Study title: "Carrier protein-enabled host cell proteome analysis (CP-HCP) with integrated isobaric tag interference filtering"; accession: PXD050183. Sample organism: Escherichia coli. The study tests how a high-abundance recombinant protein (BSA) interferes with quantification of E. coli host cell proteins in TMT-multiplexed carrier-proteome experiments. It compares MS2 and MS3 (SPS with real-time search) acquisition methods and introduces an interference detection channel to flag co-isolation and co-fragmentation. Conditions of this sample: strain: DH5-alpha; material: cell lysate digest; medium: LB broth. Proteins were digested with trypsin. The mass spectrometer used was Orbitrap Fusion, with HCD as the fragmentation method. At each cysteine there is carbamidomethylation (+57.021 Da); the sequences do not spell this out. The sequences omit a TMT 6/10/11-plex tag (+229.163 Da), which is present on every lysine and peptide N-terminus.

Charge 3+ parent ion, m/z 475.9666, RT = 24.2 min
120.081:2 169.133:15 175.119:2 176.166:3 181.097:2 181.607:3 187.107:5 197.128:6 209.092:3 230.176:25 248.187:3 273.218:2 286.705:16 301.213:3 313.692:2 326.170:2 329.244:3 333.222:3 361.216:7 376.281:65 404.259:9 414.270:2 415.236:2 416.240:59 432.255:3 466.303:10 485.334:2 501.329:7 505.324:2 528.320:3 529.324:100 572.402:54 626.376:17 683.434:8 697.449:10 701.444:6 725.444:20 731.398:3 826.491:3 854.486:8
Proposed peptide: ADLPVEPVK
Match probability: 99%
Chemical formula: C60[13C]8H114N12[15N]2O18
Calculated monoisotopic mass: 1424.8645 Da
Error: +9.5 ppm
Share of listed intensity explained: 80%
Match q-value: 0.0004
Residues the ladder does not order: P7-V8
Marked peaks:
- 529.324: b3
- 376.281: y1
- 416.240: b2
- 572.402: y3
- 725.444: b5
- 626.376: b4
- 286.705: y3++
- 169.133: internal PV-CO
- 697.449: a5
- 683.434: y4-H2O
- 854.486: b6
- 501.329: a3
- 701.444: y4
- 197.128: internal PV
- 301.213: b1
- 826.491: a6
- 273.218: a1